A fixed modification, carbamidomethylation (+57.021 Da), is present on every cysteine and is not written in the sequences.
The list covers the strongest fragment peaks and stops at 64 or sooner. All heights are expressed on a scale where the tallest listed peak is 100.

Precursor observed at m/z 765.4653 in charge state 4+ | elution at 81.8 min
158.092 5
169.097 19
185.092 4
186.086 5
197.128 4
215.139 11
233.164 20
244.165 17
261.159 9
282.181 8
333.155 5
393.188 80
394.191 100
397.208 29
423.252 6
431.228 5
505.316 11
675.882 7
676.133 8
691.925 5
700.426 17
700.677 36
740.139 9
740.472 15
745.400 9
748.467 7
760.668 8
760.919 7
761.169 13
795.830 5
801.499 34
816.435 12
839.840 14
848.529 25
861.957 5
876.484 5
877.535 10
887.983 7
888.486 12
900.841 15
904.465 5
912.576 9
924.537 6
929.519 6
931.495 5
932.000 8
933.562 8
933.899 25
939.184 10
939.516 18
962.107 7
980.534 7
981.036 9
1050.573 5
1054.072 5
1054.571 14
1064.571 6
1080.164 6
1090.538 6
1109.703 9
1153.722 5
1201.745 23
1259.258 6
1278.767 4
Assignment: IFPALDPSPVVVKSLLASVGNRLILSKPK
Estimated probability: 90%
Monoisotopic mass: 3057.8318 Da | Backbone bonds with an ion: 11 of 28 | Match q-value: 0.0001 | Order not fixed by the main ion series: I1-F2, P3-A4, P7-S8, P9-V11, S14-L15, A17-K27, P28-K29
Matched peaks: y2+ = 244.165; y13++ = 691.925; y14++ = 748.467; y16++ = 848.529; y17++ = 912.576; y18++ = 962.107; y21++ = 1109.703; y21+++ = 740.139; y23++ = 1201.745; y23+++ = 801.499; y24++ = 1259.258; y24+++ = 839.840; y25+++ = 877.535; y27+++ = 933.562; y27++++ = 700.426; b2+ = 261.159; a2+ = 233.164; PAL internal = 282.181; PALD internal = 397.208; y27++++ isotope = 700.677; y21+++ isotope = 740.472; y27+++ isotope = 933.899

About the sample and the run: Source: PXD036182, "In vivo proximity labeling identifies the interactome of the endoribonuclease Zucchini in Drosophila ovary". The sample material stems from Drosophila melanogaster. Experimental condition: material: ovary; genotype: transgenic Zucchini-TurboID; treatment: bait: Zucchini-TurboID; extract: streptavidin-enriched biotinylated peptides. Digestion: trypsin. Spectra were acquired by HCD fragmentation; the instrument was Orbitrap Eclipse.